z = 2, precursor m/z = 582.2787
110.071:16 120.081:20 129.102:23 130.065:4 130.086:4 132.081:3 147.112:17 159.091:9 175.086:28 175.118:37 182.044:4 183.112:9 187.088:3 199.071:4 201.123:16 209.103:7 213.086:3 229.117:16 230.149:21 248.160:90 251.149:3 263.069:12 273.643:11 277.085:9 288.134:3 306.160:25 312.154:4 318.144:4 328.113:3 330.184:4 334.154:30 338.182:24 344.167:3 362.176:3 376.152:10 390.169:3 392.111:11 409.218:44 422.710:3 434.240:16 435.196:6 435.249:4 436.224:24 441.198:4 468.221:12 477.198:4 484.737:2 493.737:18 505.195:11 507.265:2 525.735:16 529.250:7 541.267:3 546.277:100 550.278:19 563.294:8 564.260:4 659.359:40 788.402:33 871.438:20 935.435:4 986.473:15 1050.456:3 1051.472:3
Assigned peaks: 175.12: y1 +R; 338.18: y2 +Y; 409.22: y3 +A; 546.28: y4 +H; 273.64: y4^2; 659.36: y5 +I; 330.18: y5^2; 788.40: y6 +E; 935.44: y7 +M(ox); 468.22: y7^2; 1050.46: y8 +D; 525.74: y8^2; 229.12: b2 +LD; 376.15: b3 +M(ox); 505.20: b4 +E; 529.25: y4-17; 871.44: y7-64; 436.22: y7-64^2; 493.74: y8-64^2; 312.15: b3-64; 441.20: b4-64; 201.12: a2; 477.20: a4; 550.28: precursor-64^2; 209.10: int HA; 251.15: int IH; 263.07: int DM(ox); 277.09: int M(ox)E; 390.17: int M(ox)EI; 392.11: int DM(ox)E; 110.07: H immonium
Rank 1: LDM(ox)EIHAYR [99%]
Molecular formula: C50H78N14O16S
Theoretical neutral mass: 1162.5441 Da
Precursor mass error: -1.1 ppm
Organism: Homo sapiens
Neutral mass: 1162.543 Da
Order taken from the database: none

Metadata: The sample comes from Homo sapiens. The sample: run type: fraction series; strain: HCCLM3; material: cells; health: hepatocellular carcinoma; method: Q Exactive, data-dependent LC-MS/MS. Peptide fragmentation: HCD.